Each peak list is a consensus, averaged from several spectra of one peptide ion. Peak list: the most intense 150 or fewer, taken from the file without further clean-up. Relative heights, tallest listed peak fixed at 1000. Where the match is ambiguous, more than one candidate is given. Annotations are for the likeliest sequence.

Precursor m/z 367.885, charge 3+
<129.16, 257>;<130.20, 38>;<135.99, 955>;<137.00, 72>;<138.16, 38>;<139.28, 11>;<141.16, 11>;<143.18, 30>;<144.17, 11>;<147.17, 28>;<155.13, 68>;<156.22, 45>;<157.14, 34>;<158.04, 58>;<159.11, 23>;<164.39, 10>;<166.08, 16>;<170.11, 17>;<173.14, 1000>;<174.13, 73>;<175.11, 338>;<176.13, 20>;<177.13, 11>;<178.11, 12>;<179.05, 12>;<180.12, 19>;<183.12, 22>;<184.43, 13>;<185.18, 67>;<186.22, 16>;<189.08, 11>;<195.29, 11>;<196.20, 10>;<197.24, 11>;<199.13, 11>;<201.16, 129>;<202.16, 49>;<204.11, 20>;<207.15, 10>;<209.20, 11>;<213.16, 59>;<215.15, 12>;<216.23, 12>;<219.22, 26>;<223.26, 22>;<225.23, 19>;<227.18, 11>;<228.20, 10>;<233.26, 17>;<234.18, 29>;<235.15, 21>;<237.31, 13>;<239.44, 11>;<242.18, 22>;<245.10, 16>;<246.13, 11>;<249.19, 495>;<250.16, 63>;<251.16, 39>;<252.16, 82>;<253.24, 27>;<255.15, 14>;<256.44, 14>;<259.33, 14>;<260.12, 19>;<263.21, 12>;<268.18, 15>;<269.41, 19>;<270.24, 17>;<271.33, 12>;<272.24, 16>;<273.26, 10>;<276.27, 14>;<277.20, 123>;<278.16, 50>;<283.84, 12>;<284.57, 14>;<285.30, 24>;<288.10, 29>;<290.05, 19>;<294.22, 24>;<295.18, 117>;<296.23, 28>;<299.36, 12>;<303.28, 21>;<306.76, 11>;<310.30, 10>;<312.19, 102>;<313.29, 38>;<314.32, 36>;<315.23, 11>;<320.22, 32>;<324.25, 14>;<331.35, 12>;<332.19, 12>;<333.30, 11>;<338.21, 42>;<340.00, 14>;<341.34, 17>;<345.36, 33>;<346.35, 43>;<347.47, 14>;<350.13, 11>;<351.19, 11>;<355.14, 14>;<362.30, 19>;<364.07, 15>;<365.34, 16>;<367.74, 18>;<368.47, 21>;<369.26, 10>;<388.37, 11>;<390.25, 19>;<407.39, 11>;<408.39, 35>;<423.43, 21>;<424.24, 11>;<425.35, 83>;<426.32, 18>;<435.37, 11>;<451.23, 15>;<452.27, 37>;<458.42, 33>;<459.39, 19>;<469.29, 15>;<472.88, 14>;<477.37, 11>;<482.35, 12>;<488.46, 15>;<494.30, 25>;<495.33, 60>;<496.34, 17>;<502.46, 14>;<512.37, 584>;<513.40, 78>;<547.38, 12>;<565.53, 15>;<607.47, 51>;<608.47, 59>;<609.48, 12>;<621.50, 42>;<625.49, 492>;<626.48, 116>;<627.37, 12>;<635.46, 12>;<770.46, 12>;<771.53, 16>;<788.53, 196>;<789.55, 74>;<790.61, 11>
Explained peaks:
* 175.11 = y_1+
* 312.19 = y_2+
* 425.35 = y_3+
* 512.37 = y_4+
* 625.49 = y_5+
* 788.53 = y_6+
* 201.16 = b_2+
* 294.22 = y_2-H2O+
* 295.18 = y_2-NH3+
* 173.14 = a_2+
* 135.99 = immonium Y
* 426.32 = y_3+ isotope
* 513.40 = y_4+ isotope
* 626.48 = y_5+ isotope
* 789.55 = y_6+ isotope
ID: TVLYISLHR
Match confidence: very high
Modified residues: none; Calculated monoisotopic mass: 1100.6342 Da; Bonds covered: 7 of 8

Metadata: The sample is from Zea mays. Peptide fragmentation: HCD. Expect fragment mass errors of up to 0.5 m/z.